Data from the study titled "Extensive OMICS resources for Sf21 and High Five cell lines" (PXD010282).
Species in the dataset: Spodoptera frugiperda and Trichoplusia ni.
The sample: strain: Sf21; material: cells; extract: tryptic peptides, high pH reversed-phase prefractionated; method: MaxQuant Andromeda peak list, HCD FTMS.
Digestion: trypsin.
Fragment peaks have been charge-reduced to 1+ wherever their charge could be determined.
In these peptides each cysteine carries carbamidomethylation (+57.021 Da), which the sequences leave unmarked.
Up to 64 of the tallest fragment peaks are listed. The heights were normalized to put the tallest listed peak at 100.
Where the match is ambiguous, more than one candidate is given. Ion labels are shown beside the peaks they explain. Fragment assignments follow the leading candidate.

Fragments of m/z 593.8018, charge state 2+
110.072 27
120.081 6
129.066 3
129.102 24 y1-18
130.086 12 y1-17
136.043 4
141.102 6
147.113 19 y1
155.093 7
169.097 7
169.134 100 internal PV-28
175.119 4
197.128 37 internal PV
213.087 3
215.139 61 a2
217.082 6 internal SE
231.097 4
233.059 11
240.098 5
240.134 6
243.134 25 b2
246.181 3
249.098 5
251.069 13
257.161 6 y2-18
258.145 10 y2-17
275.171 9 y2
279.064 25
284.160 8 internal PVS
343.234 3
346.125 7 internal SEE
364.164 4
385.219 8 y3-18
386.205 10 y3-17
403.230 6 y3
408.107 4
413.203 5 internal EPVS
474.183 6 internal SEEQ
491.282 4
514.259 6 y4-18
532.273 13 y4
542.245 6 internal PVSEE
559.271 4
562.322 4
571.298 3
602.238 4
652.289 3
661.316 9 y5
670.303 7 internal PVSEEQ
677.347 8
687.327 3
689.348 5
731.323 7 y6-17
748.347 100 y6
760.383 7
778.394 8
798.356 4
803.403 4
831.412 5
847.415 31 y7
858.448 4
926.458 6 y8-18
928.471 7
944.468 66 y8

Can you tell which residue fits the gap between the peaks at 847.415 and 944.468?
The peaks are 97.053 apart, matching proline (P) with residue mass 97.053.

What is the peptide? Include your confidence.
LEPVSEEQQK
Confidence: confident, 99%

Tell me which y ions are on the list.
y1, y2, y3, y4, y5, y6, y7 and y8.